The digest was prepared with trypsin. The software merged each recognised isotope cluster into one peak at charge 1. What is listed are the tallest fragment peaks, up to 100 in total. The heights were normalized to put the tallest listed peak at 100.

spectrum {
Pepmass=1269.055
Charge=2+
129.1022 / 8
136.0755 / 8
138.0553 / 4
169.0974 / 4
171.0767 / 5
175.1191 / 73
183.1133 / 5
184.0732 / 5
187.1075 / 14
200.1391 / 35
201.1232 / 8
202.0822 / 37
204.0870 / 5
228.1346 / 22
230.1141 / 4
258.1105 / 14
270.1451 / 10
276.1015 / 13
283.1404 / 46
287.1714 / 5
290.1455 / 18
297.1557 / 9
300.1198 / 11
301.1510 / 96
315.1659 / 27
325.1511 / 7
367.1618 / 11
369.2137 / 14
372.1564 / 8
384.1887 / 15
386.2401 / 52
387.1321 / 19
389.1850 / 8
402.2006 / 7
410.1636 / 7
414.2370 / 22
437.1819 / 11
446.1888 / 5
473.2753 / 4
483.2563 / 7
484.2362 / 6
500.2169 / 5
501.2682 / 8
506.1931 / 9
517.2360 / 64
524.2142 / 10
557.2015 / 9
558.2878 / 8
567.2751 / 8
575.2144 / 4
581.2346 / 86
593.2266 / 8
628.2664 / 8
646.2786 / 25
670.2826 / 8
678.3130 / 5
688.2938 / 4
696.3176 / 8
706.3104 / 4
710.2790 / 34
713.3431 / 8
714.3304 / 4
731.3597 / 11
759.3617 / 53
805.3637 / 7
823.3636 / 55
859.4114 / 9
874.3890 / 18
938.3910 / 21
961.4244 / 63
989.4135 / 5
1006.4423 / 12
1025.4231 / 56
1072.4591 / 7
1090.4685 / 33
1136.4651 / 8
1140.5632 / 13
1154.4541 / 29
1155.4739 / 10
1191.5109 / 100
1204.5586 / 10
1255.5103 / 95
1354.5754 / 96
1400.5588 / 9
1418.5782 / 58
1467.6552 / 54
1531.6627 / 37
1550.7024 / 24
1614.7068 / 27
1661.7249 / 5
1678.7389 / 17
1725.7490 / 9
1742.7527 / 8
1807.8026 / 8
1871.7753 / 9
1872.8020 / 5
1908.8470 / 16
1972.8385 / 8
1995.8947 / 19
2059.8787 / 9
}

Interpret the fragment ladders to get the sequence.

From precursor m/z 1269.055 and charge 2+, the neutral mass comes to 2536.095 Da.

y ladder (C-terminus first), start = water + proton (19.018):
y1 175.1191: +156.1013 = R
y2 290.1455: +115.0264 = D
y3 437.1819: +147.0364 = M(+15.99)
y4 524.2142: +87.0323 = S
y5 581.2346: +57.0204 = G
y6 710.2790: +129.0444 = E
y7 823.3636: +113.0846 = L/I
y8 938.3910: +115.0274 = D
y9 1025.4231: +87.0321 = S
y11 1255.5103: +230.0872 = a gap that could be E + T
y12 1418.5782: +163.0679 = Y
y13 1531.6627: +113.0845 = L/I
Step from the last y ion to MH+: 1005.44 = an unread stretch

b series from the N-terminal end, starting value H+ (1.007):
b2 187.1075: +186.1002 = a gap that could be S + V
b3 301.1510: +114.0435 = N
b4 414.2370: +113.0860 = L/I
b5 501.2682: +87.0312 = S
b7 731.3597: +230.0915 = a gap that could be E + T, or M + V
b8 859.4114: +128.0517 = Q

Between the cleavages of b 859.4114 and y 1531.6627, by the precursor mass: 147.04 = M(+15.99)

So far the sequence reads [gap 186.1002]NLS[gap 230.0915]QM[Oxidation]LY[gap 230.0872]SDLEGSM[Oxidation]DR, with masses in place of the unread parts. Any L could be I.

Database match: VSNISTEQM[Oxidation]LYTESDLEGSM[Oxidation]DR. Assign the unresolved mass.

- VS: calculated 186.100, observed 186.1002
- TE: calculated 230.090, observed 230.0915
- TE: calculated 230.090, observed 230.0872
Peptide mass: 2536.095 Da (calculated).

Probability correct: 0.99
Marked peaks: 136.0755 is immonium Y | 169.0974 is b2-H2O | 175.1191 is y1 | 183.1133 is internal IS-H2O | 184.0732 is internal SN-H2O | 187.1075 is b2 | 200.1391 is internal NI-CO | 201.1232 is internal IS | 202.0822 is internal SN | 228.1346 is internal NI | 230.1141 is internal EQ-CO | 258.1105 is internal EQ | 276.1015 is internal QM[Oxidation] | 283.1404 is b3-H2O | 290.1455 is y2 | 297.1557 is internal SNI-H2O | 301.1510 is b3 | 315.1659 is internal SNI | 386.2401 is a4 | 389.1850 is internal QM[Oxidation]L | 402.2006 is internal SNIS | 414.2370 is b4 | 437.1819 is y3 | 446.1888 is internal STEQ | 473.2753 is a5 | 483.2563 is b5-H2O | 484.2362 is b5-NH3 | 501.2682 is b5 | 506.1931 is internal TEQM[Oxidation] | 517.2360 is y5-CH4SO | 524.2142 is y4 | 581.2346 is y5 | 628.2664 is y11 2+ | 646.2786 is y6-CH4SO | 710.2790 is y6 | 713.3431 is b7-H2O | 714.3304 is b7-NH3 | 731.3597 is b7 | 759.3617 is y7-CH4SO | 823.3636 is y7 | 859.4114 is b8 | 874.3890 is y8-CH4SO | 938.3910 is y8 | 961.4244 is y9-CH4SO | 1025.4231 is y9 | 1090.4685 is y10-CH4SO | 1191.5109 is y11-CH4SO | 1255.5103 is y11 | 1354.5754 is y12-CH4SO | 1400.5588 is y12-H2O | 1418.5782 is y12 | 1467.6552 is y13-CH4SO | 1531.6627 is y13 | 1614.7068 is y14-CH4SO | 1742.7527 is y15-CH4SO | 1972.8385 is y17-CH4SO | 1995.8947 is b18-H2O | 2059.8787 is y18-CH4SO